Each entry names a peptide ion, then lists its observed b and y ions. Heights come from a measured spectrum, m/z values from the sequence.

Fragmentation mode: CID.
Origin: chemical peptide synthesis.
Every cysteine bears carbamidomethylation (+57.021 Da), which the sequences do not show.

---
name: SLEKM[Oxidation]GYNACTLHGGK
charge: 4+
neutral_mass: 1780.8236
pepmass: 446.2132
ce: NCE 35
mz: [147.113, 171.104, 201.123, 204.134, 204.787, 256.153, 258.131, 261.156, 281.810, 303.152, 306.677, 319.824, 330.166, 331.663, 374.178, 386.692, 398.215, 413.194, 422.211, 458.261, 470.216, 479.232, 484.896, 505.734, 507.899, 511.299, 527.910, 560.764, 565.604, 589.275, 605.296, 612.346, 636.273, 662.318, 662.792, 692.815, 761.345, 772.377, 791.361, 825.381, 843.414, 939.424, 1010.461]
height: [1, 1, 8, 1, 1, 1, 1, 1, 1, 1, 2, 1, 1, 1, 1, 3, 2, 5, 7, 1, 2, 14, 10, 1, 1, 1, 100, 1, 4, 2, 1, 1, 1, 2, 2, 1, 1, 1, 1, 1, 1, 1, 1]
ion: ["y1", "y5^3", "b2", "y2", "y6^3", "y5^2", "y7^3", "y3", "y8^3", "b5^2", "y6^2", "y9^3", "b3", "b6^2", "y10^3", "y7^2", "y4", "b7^2", "y8^2", "b4", "b8^2", "y9^2", "y13^3", "b9^2", "b13^3", "y5", "y14^3", "y10^2", "y15^3", "y11^2", "b5", "y6", "b11^2", "b6", "y12^2", "b12^2", "b13^2", "y7", "y14^2", "b7", "y8", "b8", "b9"]

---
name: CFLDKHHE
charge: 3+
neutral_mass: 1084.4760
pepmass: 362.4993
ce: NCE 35
mz: [143.063, 148.060, 211.593, 275.640, 285.119, 308.106, 332.660, 333.154, 389.696, 401.189, 421.190, 422.178, 469.719, 536.217, 550.273, 664.312, 665.300, 778.384, 801.371]
height: [1, 23, 20, 84, 22, 22, 5, 32, 100, 5, 14, 31, 59, 34, 4, 1, 3, 1, 1]
ion: ["y2^2", "y1", "y3^2", "y4^2", "y2", "b2", "b5^2", "y5^2", "y6^2", "b6^2", "b3", "y3", "b7^2", "b4", "y4", "b5", "y5", "y6", "b6"]

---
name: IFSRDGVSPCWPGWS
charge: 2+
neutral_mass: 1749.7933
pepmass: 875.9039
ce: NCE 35
mz: [261.160, 292.129, 348.192, 349.151, 388.208, 446.203, 480.251, 504.293, 560.266, 619.320, 632.283, 653.306, 676.341, 701.832, 702.312, 730.343, 745.828, 775.410, 792.313, 819.362, 823.383, 862.442, 889.366, 959.495, 976.398, 1075.467, 1119.525, 1132.488, 1247.515, 1305.604, 1402.657, 1403.616, 1459.679, 1490.648]
height: [1, 3, 1, 1, 1, 56, 1, 2, 1, 5, 24, 2, 2, 7, 7, 8, 7, 49, 3, 3, 75, 64, 36, 2, 37, 1, 14, 3, 2, 100, 1, 2, 3, 2]
ion: ["b2", "y2", "b3", "y3", "b7^2", "y4", "b9^2", "b4", "b10^2", "b5", "y5", "b11^2", "b6", "b12^2", "y12^2", "b13^2", "y13^2", "b7", "y6", "y14^2", "b14^2", "b8", "y7", "b9", "y8", "y9", "b10", "y10", "y11", "b11", "b12", "y12", "b13", "y13"]

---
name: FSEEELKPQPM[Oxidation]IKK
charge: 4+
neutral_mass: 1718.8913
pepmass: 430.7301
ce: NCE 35
mz: [130.102, 138.108, 147.113, 179.114, 211.465, 235.108, 254.151, 268.167, 275.208, 286.502, 316.694, 329.200, 364.150, 366.895, 380.723, 388.292, 452.923, 493.193, 493.297, 495.938, 524.948, 525.269, 535.327, 544.767, 549.839, 593.293, 614.360, 622.235, 632.380, 666.811, 678.881, 723.353, 735.320, 743.403, 760.439, 786.919, 787.400, 857.491, 863.415, 960.467, 985.586, 1088.526, 1185.579]
height: [2, 1, 3, 1, 1, 14, 1, 1, 2, 2, 13, 2, 2, 22, 2, 5, 4, 16, 16, 11, 100, 100, 2, 3, 20, 1, 27, 3, 13, 1, 75, 1, 3, 2, 1, 1, 1, 2, 1, 1, 1, 1, 1]
ion: ["y3^3", "y2^2", "y1", "y4^3", "y5^3", "b2", "y6^3", "y4^2", "y2", "y7^3", "y5^2", "y8^3", "b3", "y9^3", "y6^2", "y3", "y11^3", "b4", "y8^2", "y12^3", "y13^3", "b13^3", "y4", "b9^2", "y9^2", "b10^2", "y10^2", "b5", "y5", "b11^2", "y11^2", "b12^2", "b6", "y12^2", "y6", "y13^2", "b13^2", "y7", "b7", "b8", "y8", "b9", "b10"]

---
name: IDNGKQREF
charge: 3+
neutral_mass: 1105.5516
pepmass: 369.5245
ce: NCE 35
mz: [166.086, 226.119, 229.118, 264.642, 290.148, 295.129, 328.672, 343.161, 354.195, 382.706, 400.183, 406.722, 439.728, 451.230, 471.244, 497.241, 528.278, 579.289, 707.383, 764.405, 941.480]
height: [1, 1, 2, 1, 1, 1, 1, 1, 1, 1, 1, 1, 13, 1, 1, 100, 1, 1, 1, 1, 1]
ion: ["y1", "y3^2", "b2", "b5^2", "y4^2", "y2", "b6^2", "b3", "y5^2", "y6^2", "b4", "b7^2", "y7^2", "y3", "b8^2", "y8^2", "b5", "y4", "y5", "y6", "b8"]

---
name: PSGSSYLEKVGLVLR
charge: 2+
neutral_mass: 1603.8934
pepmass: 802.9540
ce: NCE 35
mz: [242.114, 288.203, 329.146, 387.271, 416.178, 457.295, 475.235, 500.355, 513.837, 553.280, 557.377, 579.241, 595.369, 609.822, 638.885, 656.445, 659.356, 682.401, 692.325, 710.912, 715.898, 754.428, 784.540, 821.368, 913.583, 949.463, 1026.667, 1048.531, 1105.552, 1189.730, 1218.636, 1276.762, 1317.705, 1363.794, 1420.816, 1430.789, 1507.848]
height: [2, 3, 2, 5, 2, 1, 1, 7, 2, 3, 43, 4, 3, 2, 9, 34, 5, 7, 7, 20, 5, 19, 100, 8, 36, 14, 25, 16, 4, 15, 7, 8, 4, 3, 3, 8, 2]
ion: ["b3", "y2", "b4", "y3", "b5", "y8^2", "b9^2", "y4", "y9^2", "b11^2", "y5", "b6", "y10^2", "b12^2", "y11^2", "y6", "b13^2", "y12^2", "b7", "y13^2", "b14^2", "y14^2", "y7", "b8", "y8", "b9", "y9", "b10", "b11", "y10", "b12", "y11", "b13", "y12", "y13", "b14", "y14"]

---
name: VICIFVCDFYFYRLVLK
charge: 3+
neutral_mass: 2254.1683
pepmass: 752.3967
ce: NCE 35
mz: [213.160, 260.197, 359.265, 373.190, 396.261, 469.795, 472.349, 486.274, 551.326, 624.861, 628.450, 633.343, 682.374, 732.411, 762.389, 791.514, 811.924, 885.458, 892.420, 892.442, 938.582, 942.000, 948.962, 998.497, 1078.557, 1101.646, 1154.537, 1248.714, 1317.601, 1363.741, 1464.669, 1622.840, 1627.732, 1769.908, 1783.833]
height: [1, 1, 1, 16, 1, 1, 1, 5, 1, 7, 1, 5, 44, 5, 15, 1, 35, 100, 1, 1, 1, 76, 1, 1, 5, 1, 1, 1, 1, 1, 1, 1, 1, 1, 1]
ion: ["b2", "y2", "y3", "b3", "y6^2", "y7^2", "y4", "b4", "y8^2", "y9^2", "y5", "b5", "y10^2", "b6", "y11^2", "y6", "y12^2", "y13^2", "b13^2", "b7", "y7", "y14^2", "b14^2", "b15^2", "y16^2", "y8", "b9", "y9", "b10", "y10", "b11", "y12", "b12", "y13", "b13"]

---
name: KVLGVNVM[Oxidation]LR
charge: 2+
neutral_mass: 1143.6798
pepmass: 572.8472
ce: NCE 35
mz: [175.119, 228.171, 249.176, 288.203, 306.197, 341.255, 374.213, 398.276, 402.723, 429.249, 435.238, 459.266, 497.345, 508.800, 534.307, 611.388, 648.350, 710.456, 747.418, 804.440, 857.491, 917.524, 970.575, 1016.592]
height: [2, 8, 1, 3, 2, 10, 1, 2, 1, 1, 7, 6, 14, 7, 8, 3, 33, 3, 13, 57, 2, 100, 3, 40]
ion: ["y1", "b2", "b5^2", "y2", "b6^2", "b3", "y6^2", "b4", "y7^2", "b8^2", "y3", "y8^2", "b5", "y9^2", "y4", "b6", "y5", "b7", "y6", "y7", "b8", "y8", "b9", "y9"]